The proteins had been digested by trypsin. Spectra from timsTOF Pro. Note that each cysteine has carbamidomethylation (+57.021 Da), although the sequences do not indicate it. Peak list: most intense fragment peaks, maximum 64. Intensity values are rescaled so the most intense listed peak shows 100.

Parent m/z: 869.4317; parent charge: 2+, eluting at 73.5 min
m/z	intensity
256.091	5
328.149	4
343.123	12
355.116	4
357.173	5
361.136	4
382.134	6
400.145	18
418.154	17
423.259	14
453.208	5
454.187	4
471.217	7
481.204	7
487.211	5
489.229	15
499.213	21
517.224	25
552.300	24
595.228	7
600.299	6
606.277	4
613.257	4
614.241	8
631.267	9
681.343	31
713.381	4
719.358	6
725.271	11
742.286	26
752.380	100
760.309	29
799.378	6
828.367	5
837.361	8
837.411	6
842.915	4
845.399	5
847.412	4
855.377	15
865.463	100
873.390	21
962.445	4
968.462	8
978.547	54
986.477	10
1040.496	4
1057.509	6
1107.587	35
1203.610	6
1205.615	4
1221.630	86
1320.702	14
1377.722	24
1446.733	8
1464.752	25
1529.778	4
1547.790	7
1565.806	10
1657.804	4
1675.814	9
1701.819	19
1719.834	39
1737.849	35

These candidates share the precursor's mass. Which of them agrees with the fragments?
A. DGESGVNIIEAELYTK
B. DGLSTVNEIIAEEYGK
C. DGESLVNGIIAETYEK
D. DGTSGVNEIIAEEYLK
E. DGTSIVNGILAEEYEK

DGTSGVNEIIAEEYLK, labeled D.

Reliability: firm, 99%
Fragment annotation:
256.091	b3-H2O+
343.123	b4-H2O+
357.173	int(NEI)
361.136	b4+
400.145	b5-H2O+
418.154	b5+
423.259	y3+
489.229	a6+
499.213	b6-H2O+
517.224	b6+
552.300	y4+
613.257	b7-H2O+
614.241	b7-NH3+
631.267	b7+
681.343	y5+
752.380	y6+
760.309	b8+
845.399	a9+
855.377	b9-H2O+
865.463	y7+
873.390	b9+
968.462	b10-H2O+
978.547	y8+
986.477	b10+
1057.509	b11+
1107.587	y9+
1203.610	y10-H2O+
1221.630	y10+
1320.702	y11+
1377.722	y12+
1446.733	y13-H2O+
1464.752	y13+
1547.790	y14-H2O+
1565.806	y14+
1737.849	parent+